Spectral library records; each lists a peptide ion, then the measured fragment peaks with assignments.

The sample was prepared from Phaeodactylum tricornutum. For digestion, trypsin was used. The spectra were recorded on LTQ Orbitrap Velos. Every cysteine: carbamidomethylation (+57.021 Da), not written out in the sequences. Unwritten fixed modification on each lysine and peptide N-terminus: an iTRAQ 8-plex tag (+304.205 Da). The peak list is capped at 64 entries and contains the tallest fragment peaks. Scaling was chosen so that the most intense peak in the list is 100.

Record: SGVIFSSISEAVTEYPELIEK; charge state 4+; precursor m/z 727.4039
[
102.0550, 9 imm E
136.0760, 27 imm Y
201.1240, 7 internal-SI
201.1840, 7
217.0830, 9 internal-SE
219.1940, 20
221.1950, 7
223.2000, 6
227.1030, 19 internal-PE
231.0970, 15 internal-TE
270.1450, 8
288.1190, 17 internal-SEA
305.2090, 13 cleaved tag
331.2080, 6
340.1860, 12 internal-PEL
365.1890, 11
404.7450, 28
439.2560, 10
448.2670, 7
451.3150, 100 y1
453.2730, 7
467.3090, 10
473.7660, 22
482.7740, 13
497.7770, 7
516.8140, 48 y6²⁺
534.3150, 9
539.3130, 21
548.3230, 37
548.3960, 6
562.3440, 12 y2-H2O
564.3990, 21
579.3700, 7
580.3560, 88 y2
582.8300, 19
591.8330, 13
598.3430, 15 y7²⁺
647.3500, 13
661.4140, 65 b4
691.8770, 11
692.3790, 15
693.4400, 46 y3
783.4280, 10
791.9420, 6
792.4230, 7
798.5030, 14
806.5240, 16 y4
808.4820, 22 b5
809.4980, 10
824.4400, 8
877.5190, 7 b6-H2O
882.5320, 6
895.5160, 11 b6
927.5500, 10
935.5700, 9 y5
964.5380, 35 b7-H2O
982.5490, 23 b7
1032.6219, 77 y6
1077.6340, 7 b8-H2O
1090.6060, 8
1095.6370, 7 b8
1195.6810, 16 y7
1324.7280, 7 y8
1425.7750, 7 y9
]
Reliability: 0.99

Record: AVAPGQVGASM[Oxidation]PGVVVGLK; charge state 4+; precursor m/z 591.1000
[
136.0750, 7
145.1080, 4
155.0820, 7 internal-PG
161.1110, 4
172.1070, 10
219.1950, 8
221.1940, 7
223.2000, 5
226.1550, 12
254.1500, 9 internal-PGV
283.1400, 27 internal-PGQ
305.2080, 4
307.1440, 9
309.1500, 17
326.1570, 6
327.1610, 18
345.1220, 5
353.2170, 5 internal-PGVV
359.2290, 8
376.2480, 10 b1
404.2780, 5
414.7460, 7
416.7420, 7
434.2450, 7
445.7870, 4
449.7080, 4
451.3150, 53 y1
452.2500, 5
464.2790, 14
475.3150, 26 b2
492.7880, 9
499.2420, 5
508.3340, 9
528.3140, 4
536.8540, 11 y8²⁺
546.3510, 100 b3
550.3870, 4
557.8120, 49
558.3130, 55
558.7980, 10
558.8650, 17
564.3990, 15 y2
579.3750, 12
584.9760, 4
587.3500, 5
616.2810, 4
620.4130, 4
621.4200, 76 y3
636.3370, 5
700.4240, 11 b5
713.3600, 4
715.3460, 7
717.9140, 8 y12²⁺
719.4040, 7
720.4880, 36 y4
744.3300, 5
767.4500, 4 y13²⁺
814.4070, 7
819.5580, 23 y5
828.4850, 44 b6
882.4710, 13
927.5520, 5 b7
1072.6970, 19 y8
1289.6780, 9 b11
]
Reliability: 0.99

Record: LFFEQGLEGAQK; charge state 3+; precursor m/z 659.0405
[
101.0710, 18 imm Q
102.0550, 19 imm E
110.0710, 6
129.0660, 7 internal-GA
136.0760, 9
143.1020, 7
143.1170, 11
145.1080, 6
147.1090, 6
149.1170, 5
171.1140, 8
187.0700, 6 internal-EG
201.1830, 14
203.1830, 6
205.1890, 5
219.1940, 24
221.1940, 11
223.2000, 5
240.0970, 9 internal-EQ-H2O
258.1080, 9 internal-EQ
277.1190, 10 internal-FE
281.1850, 11
290.1900, 5 y2²⁺
300.1540, 8 internal-GLE
305.2100, 17 cleaved tag
356.7210, 8
418.2940, 43 b1
421.2390, 9
450.3110, 8
451.3150, 71 y1
513.7800, 51
537.3660, 6 a2
552.2670, 7
554.2670, 66
561.3660, 6 y2-H2O
562.3480, 22 y2-NH3
564.3490, 6
565.3620, 61 b2
579.3740, 35 y2
615.3620, 5
650.4100, 15 y3
684.4350, 6 a3
690.4030, 5 y4-NH3
706.4330, 8
707.4310, 61 y4
711.4270, 5
712.4300, 41 b3
813.4830, 8
818.4600, 10 y5-H2O
835.4840, 6
836.4760, 41 y5
841.4740, 40 b4
858.5020, 5
949.5600, 6 y6
969.5320, 28 b5
1006.5780, 13 y7
1008.5440, 7 b6-H2O
1009.5310, 6 b6-NH3
1025.5551, 8
1026.5530, 100 b6
1111.6350, 6 a7
1139.6331, 17 b7
1268.6851, 7 b8
1325.6820, 6
]
Reliability: 0.99

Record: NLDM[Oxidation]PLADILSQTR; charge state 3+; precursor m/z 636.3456
[
102.0550, 3
136.0760, 11
141.0940, 5
143.1000, 4
145.1090, 4
175.1190, 9 y1
183.1490, 33 internal-PL-CO
190.1230, 3
201.1840, 9
203.1850, 4
211.1450, 7 internal-PL
219.1940, 15
221.1940, 7
229.1180, 6 internal-LD
258.1560, 10 y2-H2O
259.0920, 5
263.0690, 14 internal-DM[Oxidation]
282.1810, 5 internal-PLA
300.1560, 4 internal-LAD
305.2090, 11
324.1860, 18
365.7070, 3
376.1550, 7 internal-LDM[Oxidation]
388.6970, 7
389.1890, 15
397.2070, 15 internal-PLAD
397.7030, 45
404.2280, 5 y3
419.2520, 35 b1
451.3140, 26
456.7790, 8
488.7730, 5
490.2010, 4
491.2580, 28 y4
504.3420, 4 a2
532.3370, 20 b2
562.3520, 4
563.8090, 4
564.3990, 4
579.3770, 5
598.3850, 7
604.3410, 41 y5
615.0120, 19 prec-CH4SO³⁺
615.3440, 24 prec-CH4SO³⁺ isotope
638.3210, 6
646.3560, 4
647.3630, 64 b3
660.4230, 7
678.4400, 4
717.4260, 30 y6
730.4020, 13 b4-CH4SO
773.5040, 6
793.3980, 5
794.3990, 100 b4
830.5320, 5
832.4520, 53 y7
885.4850, 4 y8-H2O
903.4900, 84 y8
1004.5430, 3 b6
1016.5740, 13 y9
1058.6350, 7
1059.6550, 5
1113.6260, 28 y10
1190.6071, 10 b8
]
Reliability: 0.99

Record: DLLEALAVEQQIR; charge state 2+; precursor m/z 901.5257
[
101.0710, 8 imm Q
110.0710, 9
129.1030, 7
136.0750, 15
141.1020, 7
143.1020, 7
145.1080, 8
147.1080, 5
149.1160, 8
157.0980, 8
158.0920, 11 y1-NH3
159.1040, 6
161.1110, 6
163.0870, 10
171.1130, 12 internal-AV
175.1190, 46 y1
181.0970, 17
191.0810, 9
197.1280, 7
199.1080, 12
201.1840, 28
203.1830, 12
205.1900, 14
211.1440, 6
219.1940, 22
221.1950, 6
223.2010, 8
229.1180, 8 internal-VE
240.0980, 7
243.1340, 6 internal-LE
257.0930, 6
259.0930, 10
262.1180, 11
271.1750, 5 y2-NH3
284.1960, 5 internal-LAV
305.1260, 8
305.2110, 7 cleaved tag
314.1710, 8 internal-LEA
322.2360, 5
399.2290, 6
418.2920, 6
420.2360, 100 b1
427.2180, 32
451.3120, 14
498.2960, 8
505.3250, 10 a2
522.3500, 8
533.3200, 30 b2
544.3220, 16 y4
618.4080, 7 a3
646.4030, 17 b3
673.3630, 8 y5
772.4320, 6 y6
775.4510, 20 b4
843.4710, 13 y7
846.4860, 20 b5
956.5540, 11 y8
959.5790, 8 b6
1027.5870, 27 y9
1030.6110, 5 b7
1156.6320, 22 y10
1269.7170, 19 y11
1382.8030, 24 y12
1497.8270, 32
]
Reliability: 0.99